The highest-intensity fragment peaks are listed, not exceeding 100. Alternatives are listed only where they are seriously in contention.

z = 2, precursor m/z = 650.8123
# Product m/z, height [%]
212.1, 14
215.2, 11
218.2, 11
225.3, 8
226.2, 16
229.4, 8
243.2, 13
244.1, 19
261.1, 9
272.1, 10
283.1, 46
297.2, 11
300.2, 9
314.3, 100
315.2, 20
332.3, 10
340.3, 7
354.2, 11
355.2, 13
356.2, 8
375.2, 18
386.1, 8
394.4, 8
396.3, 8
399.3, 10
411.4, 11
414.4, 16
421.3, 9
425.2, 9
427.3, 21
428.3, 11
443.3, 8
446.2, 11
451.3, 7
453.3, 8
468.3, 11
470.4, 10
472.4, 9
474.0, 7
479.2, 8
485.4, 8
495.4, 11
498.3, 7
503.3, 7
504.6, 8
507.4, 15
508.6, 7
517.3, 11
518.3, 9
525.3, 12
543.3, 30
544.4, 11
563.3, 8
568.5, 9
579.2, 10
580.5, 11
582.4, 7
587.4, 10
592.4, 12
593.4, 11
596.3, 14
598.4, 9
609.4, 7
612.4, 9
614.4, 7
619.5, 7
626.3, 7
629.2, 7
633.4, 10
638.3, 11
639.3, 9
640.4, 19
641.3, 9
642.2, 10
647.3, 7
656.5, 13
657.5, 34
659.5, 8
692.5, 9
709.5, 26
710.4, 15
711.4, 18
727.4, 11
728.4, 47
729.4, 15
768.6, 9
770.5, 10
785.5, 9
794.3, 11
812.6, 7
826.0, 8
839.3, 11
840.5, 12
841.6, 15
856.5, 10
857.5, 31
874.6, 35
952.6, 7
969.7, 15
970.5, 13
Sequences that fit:
#1 AIELPNAMENAGA [98%]
Modified residues: none
Elemental formula: C54H89N15O20S
Calculated monoisotopic mass: 1299.6129 Da
Error: -2.2 ppm
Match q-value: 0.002
Neutral mass: 1299.610 Da
Peptide ends: one end was not made by the enzyme
Assignments: 314.3 b3, 874.6 y9, 857.5 y9-NH3, 709.5 b7, 427.3 b4, 710.4 b7 isotope, 840.5 b8, 592.4 y6, 218.2 y3, 332.3 y4, 642.2 prec-H2O++, 856.5 y9-H2O, 692.5 b7-NH3, 443.3 y5-H2O, 952.6 b9-NH3, 812.6 a8

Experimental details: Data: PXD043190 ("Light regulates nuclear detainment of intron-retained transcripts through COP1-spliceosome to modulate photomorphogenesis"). Species sampled: Arabidopsis thaliana. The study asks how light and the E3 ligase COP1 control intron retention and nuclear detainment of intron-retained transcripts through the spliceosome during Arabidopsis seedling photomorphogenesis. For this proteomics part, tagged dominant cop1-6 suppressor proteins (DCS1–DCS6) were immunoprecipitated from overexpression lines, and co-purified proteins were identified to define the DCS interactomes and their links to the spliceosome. Protease used: trypsin. Spectra were acquired by HCD fragmentation; the instrument was Orbitrap Fusion. Low-resolution MS/MS; allow 0.5 m/z on fragment masses.